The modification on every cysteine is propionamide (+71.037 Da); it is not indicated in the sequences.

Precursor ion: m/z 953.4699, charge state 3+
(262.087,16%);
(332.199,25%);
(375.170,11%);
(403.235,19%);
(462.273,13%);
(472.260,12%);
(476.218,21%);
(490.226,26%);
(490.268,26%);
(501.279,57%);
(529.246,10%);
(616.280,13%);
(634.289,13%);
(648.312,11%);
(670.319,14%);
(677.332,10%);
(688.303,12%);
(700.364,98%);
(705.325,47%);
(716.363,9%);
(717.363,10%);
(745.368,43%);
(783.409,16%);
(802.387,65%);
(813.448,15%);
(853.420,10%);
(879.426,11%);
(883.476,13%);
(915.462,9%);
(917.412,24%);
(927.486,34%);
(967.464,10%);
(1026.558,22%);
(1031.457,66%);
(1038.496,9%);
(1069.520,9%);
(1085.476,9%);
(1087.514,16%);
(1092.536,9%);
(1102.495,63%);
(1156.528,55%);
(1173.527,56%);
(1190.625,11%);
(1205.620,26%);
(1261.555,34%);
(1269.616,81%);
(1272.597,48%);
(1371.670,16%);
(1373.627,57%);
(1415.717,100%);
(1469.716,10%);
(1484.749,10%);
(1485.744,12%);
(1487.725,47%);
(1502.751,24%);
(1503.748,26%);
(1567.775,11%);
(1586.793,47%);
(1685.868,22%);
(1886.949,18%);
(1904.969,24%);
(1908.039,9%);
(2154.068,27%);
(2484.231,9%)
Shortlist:
  NM[Oxidation]ITGTAPLDGCILVVAANDGPM[Oxidation]PQTR (near certain, 99%)
Mods: oxidation on M2 and oxidation on M23
Formula: C119H200N34O41S3
Bonds covered: 19 of 26
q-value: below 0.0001
From protein: Elongation factor Tu, mitochondrial (TUFM, P49411)
Protein positions: 139-165
Taxon: Homo sapiens
Neutral mass: 2857.388 Da
Stretches of unproven order: N1-M2, G5-T6, D10-G11, D20-G21, P24-R27
Interpreted peaks:
(262.087,16%) (b2);
(332.199,25%) (n/a);
(375.170,11%) (b3);
(403.235,19%) (n/a);
(462.273,13%) (n/a);
(472.260,12%) (n/a);
(476.218,21%) (b4);
(490.226,26%) (n/a);
(490.268,26%) (n/a);
(501.279,57%) (y4);
(529.246,10%) (n/a);
(616.280,13%) (b6-H2O);
(634.289,13%) (b6);
(648.312,11%) (y5);
(670.319,14%) (int PLDGCI);
(677.332,10%) (y13-H2O²⁺);
(688.303,12%) (b7-NH3);
(700.364,98%) (n/a);
(705.325,47%) (b7);
(716.363,9%) (n/a);
(717.363,10%) (n/a);
(745.368,43%) (y6);
(783.409,16%) (n/a);
(802.387,65%) (b8);
(813.448,15%) (n/a);
(853.420,10%) (y8-CH4SO);
(879.426,11%) (n/a);
(883.476,13%) (n/a);
(915.462,9%) (b9);
(917.412,24%) (y8);
(927.486,34%) (n/a);
(967.464,10%) (y9-CH4SO);
(1026.558,22%) (n/a);
(1031.457,66%) (y9);
(1038.496,9%) (y10-CH4SO);
(1069.520,9%) (n/a);
(1085.476,9%) (y10-NH3);
(1087.514,16%) (b11);
(1092.536,9%) (n/a);
(1102.495,63%) (y10);
(1156.528,55%) (n/a);
(1173.527,56%) (y11);
(1190.625,11%) (n/a);
(1205.620,26%) (n/a);
(1261.555,34%) (b12);
(1269.616,81%) (n/a);
(1272.597,48%) (y12);
(1371.670,16%) (y13);
(1373.627,57%) (n/a);
(1415.717,100%) (n/a);
(1469.716,10%) (b14-H2O);
(1484.749,10%) (y14);
(1485.744,12%) (y14 13C);
(1487.725,47%) (b14);
(1502.751,24%) (n/a);
(1503.748,26%) (n/a);
(1567.775,11%) (n/a);
(1586.793,47%) (b15);
(1685.868,22%) (b16);
(1886.949,18%) (n/a);
(1904.969,24%) (n/a);
(1908.039,9%) (n/a);
(2154.068,27%) (y20);
(2484.231,9%) (y24)

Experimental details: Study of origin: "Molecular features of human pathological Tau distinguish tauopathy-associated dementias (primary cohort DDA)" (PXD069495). Source organism: Homo sapiens. Recorded for this sample: material: cerebral cortex; clinical group: chronic traumatic encephalopathy; extract: sarkosyl-insoluble fraction. The digestion used trypsin. The spectra were recorded on timsTOF Pro.